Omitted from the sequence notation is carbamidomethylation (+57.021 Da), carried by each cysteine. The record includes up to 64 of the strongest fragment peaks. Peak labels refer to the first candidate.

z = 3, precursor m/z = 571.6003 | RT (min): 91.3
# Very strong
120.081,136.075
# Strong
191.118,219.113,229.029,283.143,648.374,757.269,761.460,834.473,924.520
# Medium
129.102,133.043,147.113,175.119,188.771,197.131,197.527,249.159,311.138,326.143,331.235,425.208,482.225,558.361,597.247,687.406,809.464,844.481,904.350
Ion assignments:
  175.119 y1
  482.225 y3
  597.247 y4
  757.269 y5
  904.350 y6
  809.464 b7
  120.081 immonium F
  133.043 immonium C(cam)
Assignment: KTFFTLAFCDFCR (fairly high)
PTMs: only the fixed ones; Elemental formula: C79H113N19O20S2; Precursor error: -3.5 ppm; Intensity explained: 28%; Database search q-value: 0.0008; Protein's organism: Homo sapiens; Precursor neutral mass: 1711.779 Da

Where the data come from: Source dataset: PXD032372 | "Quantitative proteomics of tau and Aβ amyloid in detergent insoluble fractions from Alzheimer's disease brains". This sample is of Homo sapiens origin. Sample conditions: material: frontal cortex; clinical group: Alzheimer's disease. For digestion, trypsin was used. Which instrument and fragmentation? Orbitrap Eclipse and HCD.